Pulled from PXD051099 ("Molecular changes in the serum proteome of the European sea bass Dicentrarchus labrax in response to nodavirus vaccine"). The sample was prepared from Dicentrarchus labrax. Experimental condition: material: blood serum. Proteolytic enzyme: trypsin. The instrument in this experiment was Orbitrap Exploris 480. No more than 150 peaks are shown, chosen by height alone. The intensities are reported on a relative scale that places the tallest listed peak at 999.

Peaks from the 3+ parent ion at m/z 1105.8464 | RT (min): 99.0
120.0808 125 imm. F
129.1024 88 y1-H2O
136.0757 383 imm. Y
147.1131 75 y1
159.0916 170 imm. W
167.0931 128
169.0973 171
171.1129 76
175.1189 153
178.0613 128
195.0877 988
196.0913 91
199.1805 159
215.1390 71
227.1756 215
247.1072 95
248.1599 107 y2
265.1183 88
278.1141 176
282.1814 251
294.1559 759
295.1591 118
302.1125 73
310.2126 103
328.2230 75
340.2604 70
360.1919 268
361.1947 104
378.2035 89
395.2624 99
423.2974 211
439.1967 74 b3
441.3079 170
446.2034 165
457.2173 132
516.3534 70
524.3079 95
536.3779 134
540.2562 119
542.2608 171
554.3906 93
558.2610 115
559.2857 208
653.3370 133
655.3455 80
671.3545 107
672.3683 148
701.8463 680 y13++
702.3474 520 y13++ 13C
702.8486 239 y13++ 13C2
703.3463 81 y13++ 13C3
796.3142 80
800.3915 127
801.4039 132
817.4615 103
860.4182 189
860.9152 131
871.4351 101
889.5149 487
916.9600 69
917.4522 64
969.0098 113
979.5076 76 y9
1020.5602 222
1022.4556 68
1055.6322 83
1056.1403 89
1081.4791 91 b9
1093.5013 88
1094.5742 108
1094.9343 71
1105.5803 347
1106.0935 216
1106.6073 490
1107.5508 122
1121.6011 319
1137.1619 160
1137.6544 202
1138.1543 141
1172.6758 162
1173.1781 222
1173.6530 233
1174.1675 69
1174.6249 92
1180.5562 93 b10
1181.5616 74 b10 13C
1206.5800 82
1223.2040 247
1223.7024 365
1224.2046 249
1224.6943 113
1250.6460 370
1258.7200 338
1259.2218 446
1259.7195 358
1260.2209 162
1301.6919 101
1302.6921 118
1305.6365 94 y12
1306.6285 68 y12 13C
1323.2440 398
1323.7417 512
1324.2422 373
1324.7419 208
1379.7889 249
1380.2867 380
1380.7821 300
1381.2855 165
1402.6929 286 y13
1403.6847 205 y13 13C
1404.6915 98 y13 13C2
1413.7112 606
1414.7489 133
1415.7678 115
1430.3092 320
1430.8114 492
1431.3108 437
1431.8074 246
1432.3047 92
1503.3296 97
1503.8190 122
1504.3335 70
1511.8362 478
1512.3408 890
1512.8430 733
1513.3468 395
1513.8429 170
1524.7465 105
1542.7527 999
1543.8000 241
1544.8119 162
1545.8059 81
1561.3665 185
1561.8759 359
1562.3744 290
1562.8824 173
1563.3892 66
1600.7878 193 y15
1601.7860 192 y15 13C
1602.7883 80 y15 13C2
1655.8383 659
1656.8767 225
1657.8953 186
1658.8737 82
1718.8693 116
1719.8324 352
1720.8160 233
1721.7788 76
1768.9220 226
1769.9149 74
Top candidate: QYFIAAEEEVWDYAPTPPNDGEADLFVTK
Probability correct: 0.90
Modified residues: none
Chemical formula: C153H215N33O50
Calculated monoisotopic mass: 3314.5296 Da
Precursor mass error: -3.7 ppm
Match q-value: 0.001
Source protein: Hephaestin (cp, A0A8C4EKL5)
Organism: Dicentrarchus labrax
Stretches of unproven order: Q1-F3, I4-E9, W11-A14, P15-T16, P18-D20, G21-V27